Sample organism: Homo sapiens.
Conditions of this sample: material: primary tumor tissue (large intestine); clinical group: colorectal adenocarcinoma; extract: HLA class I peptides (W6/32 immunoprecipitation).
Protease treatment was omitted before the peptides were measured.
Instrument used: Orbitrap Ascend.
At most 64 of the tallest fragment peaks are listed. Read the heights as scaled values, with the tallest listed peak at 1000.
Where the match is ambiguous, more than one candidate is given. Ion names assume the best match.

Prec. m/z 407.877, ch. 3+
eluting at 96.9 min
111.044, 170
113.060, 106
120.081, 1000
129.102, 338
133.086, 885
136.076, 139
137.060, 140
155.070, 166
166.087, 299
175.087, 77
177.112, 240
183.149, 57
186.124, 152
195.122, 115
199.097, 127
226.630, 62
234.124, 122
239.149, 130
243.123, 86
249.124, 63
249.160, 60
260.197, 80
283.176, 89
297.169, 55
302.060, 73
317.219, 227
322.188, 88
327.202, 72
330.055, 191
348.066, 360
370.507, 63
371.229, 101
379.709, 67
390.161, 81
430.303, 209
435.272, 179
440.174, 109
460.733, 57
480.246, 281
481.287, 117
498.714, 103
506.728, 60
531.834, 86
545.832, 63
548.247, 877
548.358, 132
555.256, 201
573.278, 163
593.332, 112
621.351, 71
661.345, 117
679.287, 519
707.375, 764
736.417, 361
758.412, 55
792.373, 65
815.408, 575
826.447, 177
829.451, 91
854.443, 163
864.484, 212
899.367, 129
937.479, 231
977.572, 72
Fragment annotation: y1 +F at 166.087 | b3 +RWH at 480.246 | b4 +I at 593.332 | b4 2+ at 297.169 | b5 +N at 707.375 | b6 +F at 854.443 | y2-H2O at 249.124 | b7-H2O at 937.479 | a6 at 826.447 | immonium F at 120.081
Plausible peptides: {"RWHINFTTF": "confident"}
Mods: none
Intensity explained: 25%
Cleavages seen: 5 of 8
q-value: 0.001
From protein: Stearoyl-CoA desaturase (SCD, O00767)
Location: 314-322
Order not fixed by the main ion series: R1-H3